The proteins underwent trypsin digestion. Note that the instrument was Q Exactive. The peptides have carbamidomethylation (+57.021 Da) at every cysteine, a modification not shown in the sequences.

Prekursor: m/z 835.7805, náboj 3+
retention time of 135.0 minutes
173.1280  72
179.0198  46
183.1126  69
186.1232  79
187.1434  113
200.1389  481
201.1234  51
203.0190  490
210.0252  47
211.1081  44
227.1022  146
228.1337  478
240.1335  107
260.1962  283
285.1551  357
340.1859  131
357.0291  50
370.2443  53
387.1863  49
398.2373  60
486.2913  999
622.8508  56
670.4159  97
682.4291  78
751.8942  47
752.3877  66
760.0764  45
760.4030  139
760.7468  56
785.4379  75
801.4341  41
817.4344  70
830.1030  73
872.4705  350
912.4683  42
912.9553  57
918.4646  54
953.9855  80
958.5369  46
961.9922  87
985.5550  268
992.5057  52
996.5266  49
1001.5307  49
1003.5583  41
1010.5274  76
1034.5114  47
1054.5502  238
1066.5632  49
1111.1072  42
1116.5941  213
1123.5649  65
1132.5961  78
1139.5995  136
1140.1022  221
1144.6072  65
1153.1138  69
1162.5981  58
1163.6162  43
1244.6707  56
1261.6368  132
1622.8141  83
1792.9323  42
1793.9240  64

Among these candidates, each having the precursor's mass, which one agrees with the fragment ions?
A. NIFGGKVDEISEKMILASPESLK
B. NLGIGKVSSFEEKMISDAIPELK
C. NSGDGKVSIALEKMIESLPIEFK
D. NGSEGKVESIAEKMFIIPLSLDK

B: NLGIGKVSSFEEKMISDAIPELK.

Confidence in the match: 0.99
Annotated peaks: internal IS-CO 173.1280, internal IS-H2O 183.1126, internal GK 186.1232, a2 200.1389, internal IS 201.1234, b2-NH3 211.1081, internal PE 227.1022, b2 228.1337, y2 260.1962, b3 285.1551, internal IPE 340.1859, a4 370.2443, internal EEK 387.1863, b4 398.2373, y4 486.2913, y11++ 622.8508, y6 670.4159, b7 682.4291, y13++ 751.8942, b14-NH3++ 752.3877, y7 785.4379, b15++ 817.4344, precursor-NH3+++ 830.1030, y8 872.4705, y16++ 912.4683, b17++ 918.4646, b18++ 953.9855, y17++ 961.9922, y9 985.5550, b19-H2O++ 1001.5307, b10 1003.5583, b19++ 1010.5274, y19++ 1054.5502, y10 1116.5941, b21++ 1123.5649, b11 1132.5961, y21++ 1139.5995, y21++ M+1 1140.1022, b12 1261.6368